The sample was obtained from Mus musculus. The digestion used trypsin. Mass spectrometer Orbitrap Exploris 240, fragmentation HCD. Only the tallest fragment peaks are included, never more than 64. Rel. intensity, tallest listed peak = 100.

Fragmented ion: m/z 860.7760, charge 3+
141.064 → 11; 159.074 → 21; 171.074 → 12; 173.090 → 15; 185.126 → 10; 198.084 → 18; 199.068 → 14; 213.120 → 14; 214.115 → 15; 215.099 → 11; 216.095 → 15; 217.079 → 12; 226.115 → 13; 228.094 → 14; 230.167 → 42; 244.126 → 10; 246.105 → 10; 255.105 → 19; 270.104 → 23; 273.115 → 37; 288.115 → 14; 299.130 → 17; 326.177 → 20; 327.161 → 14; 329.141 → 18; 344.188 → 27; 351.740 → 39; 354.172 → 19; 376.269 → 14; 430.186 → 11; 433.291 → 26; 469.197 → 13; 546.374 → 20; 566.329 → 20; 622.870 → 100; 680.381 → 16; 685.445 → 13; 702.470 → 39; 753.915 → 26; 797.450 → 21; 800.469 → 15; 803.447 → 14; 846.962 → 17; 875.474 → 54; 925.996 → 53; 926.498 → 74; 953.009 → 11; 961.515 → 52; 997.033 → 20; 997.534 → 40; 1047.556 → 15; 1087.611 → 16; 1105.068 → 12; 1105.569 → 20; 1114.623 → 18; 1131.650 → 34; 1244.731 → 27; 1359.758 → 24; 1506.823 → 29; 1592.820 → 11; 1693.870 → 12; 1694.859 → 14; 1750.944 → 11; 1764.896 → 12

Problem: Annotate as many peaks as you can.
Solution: y1 +K[+229.1629] = 376.269, y2 +G = 433.291, y3 +L = 546.374, y4 +R = 702.470, y4(2+) = 351.740, y8 = 1131.650, y8(2+) = 566.329, y9 +I = 1244.731, y9(2+) = 622.870, y10 +D = 1359.758, y10(2+) = 680.381, y11 +F = 1506.823, y11(2+) = 753.915, y12(2+) +V = 803.447, y13(2+) +S = 846.962, y14(2+) +G = 875.474, y15(2+) +T = 925.996, y16(2+) +A = 961.515, y17(2+) +A = 997.033, y18(2+) +T = 1047.556, y19(2+) +D = 1105.068, b2 +GT = 159.074, b3 +G = 216.095, b4 +G = 273.115, y4-NH3 = 685.445, y5-NH3 = 800.469, y8-NH3 = 1114.623, y16-NH3(2+) = 953.009, b2-H2O = 141.064, b3-H2O = 198.084, b4-H2O = 255.105, b5-H2O = 354.172, b6-H2O = 469.197, int(TA) = 173.090, int(DT-H2O) = 199.068, int(GGV) = 214.115, int(VD) = 215.099, int(DT) = 217.079, int(TAA-H2O) = 226.115, int(TGS-H2O) = 228.094, int(TAA) = 244.126, int(TGS) = 246.105, int(DTA-H2O) = 270.104, int(DTA) = 288.115, int(GGVD) = 329.141, int(DISN) = 430.186, whole tag = 230.167, y15(2+) isotope = 926.498, y17(2+) isotope = 997.534, y19(2+) isotope = 1105.569

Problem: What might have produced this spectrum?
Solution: GTGGVDTAATGSVFDISNLDRLGK[+229.1629]
ID confidence: very strong

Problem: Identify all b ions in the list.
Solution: b2, b3 and b4.

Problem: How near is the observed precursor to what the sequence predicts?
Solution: -12.9 ppm, based on a calculated m/z of 860.7871.

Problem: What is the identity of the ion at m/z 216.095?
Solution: The peak at m/z 216.095 is b3: the first 3 residues (GTG), charge 1+.

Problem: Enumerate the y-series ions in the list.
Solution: y1, y2, y3, y4, y8, y9, y10, y11, y12, y13, y14, y15, y16, y17, y18 and y19.